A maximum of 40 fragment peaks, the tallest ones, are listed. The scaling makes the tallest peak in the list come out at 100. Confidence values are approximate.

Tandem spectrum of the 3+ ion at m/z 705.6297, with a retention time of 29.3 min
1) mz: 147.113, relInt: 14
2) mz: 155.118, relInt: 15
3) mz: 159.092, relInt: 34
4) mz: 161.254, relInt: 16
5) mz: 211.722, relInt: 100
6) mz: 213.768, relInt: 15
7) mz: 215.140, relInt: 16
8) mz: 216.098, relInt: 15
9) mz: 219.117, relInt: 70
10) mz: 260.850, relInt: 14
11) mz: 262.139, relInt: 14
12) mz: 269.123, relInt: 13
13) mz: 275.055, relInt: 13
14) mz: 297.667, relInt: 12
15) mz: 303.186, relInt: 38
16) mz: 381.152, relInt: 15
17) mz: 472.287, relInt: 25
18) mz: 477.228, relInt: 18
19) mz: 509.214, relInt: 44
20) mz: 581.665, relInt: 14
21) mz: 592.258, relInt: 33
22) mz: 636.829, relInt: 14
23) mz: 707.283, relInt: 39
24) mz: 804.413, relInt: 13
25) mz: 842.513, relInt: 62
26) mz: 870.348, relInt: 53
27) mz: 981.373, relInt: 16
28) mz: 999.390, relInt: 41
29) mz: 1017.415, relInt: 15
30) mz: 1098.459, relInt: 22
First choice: M(ox)VNNGHSFNVEYDDSQDK
Match confidence: good
PTMs: oxidation on M1 | Theoretical neutral mass: 2113.8647 Da | Precursor mass error: +1.2 ppm | Share of listed intensity explained: 48% | Bonds covered: 8 of 17 | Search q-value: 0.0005 | Protein: Carbonic anhydrase 2 (CA2, P00921) | Protein's organism: Bos taurus | Stretches of unproven order: M1-N9, S15-Q16
Marked peaks:
mz,ion
147.113,y1+
216.098,int. SQ
219.117,a2+
262.139,y2+
477.228,y4+
509.214,b9++
592.258,y5+
707.283,y6+
870.348,y7+
981.373,y8-H2O+
999.390,y8+
1017.415,b9+
1098.459,y9+

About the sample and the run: organism=Escherichia coli. The sample: material: groundwater filter biomass (0.2 µm); setting: karstic carbonate rock aquifer groundwater; extract: phenol-chloroform protein extract, in-gel tryptic digest. Digestion protease: trypsin. Fragmentation by HCD; spectra measured on Q Exactive HF.